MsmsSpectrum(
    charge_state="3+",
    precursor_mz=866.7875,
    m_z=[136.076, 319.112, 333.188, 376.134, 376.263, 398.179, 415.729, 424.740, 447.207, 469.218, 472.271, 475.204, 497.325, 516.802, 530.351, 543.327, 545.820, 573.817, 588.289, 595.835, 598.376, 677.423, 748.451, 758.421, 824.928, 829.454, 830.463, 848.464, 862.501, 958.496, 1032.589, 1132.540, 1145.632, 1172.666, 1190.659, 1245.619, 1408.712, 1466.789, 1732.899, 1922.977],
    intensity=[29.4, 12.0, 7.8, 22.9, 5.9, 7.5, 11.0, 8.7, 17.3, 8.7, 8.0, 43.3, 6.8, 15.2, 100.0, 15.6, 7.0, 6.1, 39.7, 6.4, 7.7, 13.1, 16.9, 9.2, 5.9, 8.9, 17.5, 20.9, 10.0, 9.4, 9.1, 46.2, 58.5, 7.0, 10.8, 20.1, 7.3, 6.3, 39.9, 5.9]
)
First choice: (+229.16)-GPITYSLAGTYIC(+71.04)EATNPIGTR
Match confidence: 99%
Also possible: none
Modifications: a TMT 6/10/11-plex tag on the N-terminus and propionamide on C13
Explained intensity: 39%
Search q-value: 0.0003
Fragment ions:
  1132.540 y10+
  1732.899 y16-H2O+
  136.076 immonium Y
  848.464 b6+
  1245.619 y11+
  830.463 b6-H2O+
  543.327 y5+
  1190.659 b10+
  958.496 y9+
  758.421 y7+
  1032.589 b8+
  829.454 y8+
  333.188 y3+
  598.376 b4+
  1408.712 y12+
  1172.666 b10-H2O+
  497.325 b3+
  1466.789 b12+

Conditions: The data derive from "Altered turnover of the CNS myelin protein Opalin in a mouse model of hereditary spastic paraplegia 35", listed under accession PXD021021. This sample is of Mus musculus origin. The proteins underwent trypsin digestion. MS/MS acquired on LTQ Orbitrap Velos. The peak lists were processed by MaxQuant, which moves fragments of known charge to their 1+ m/z.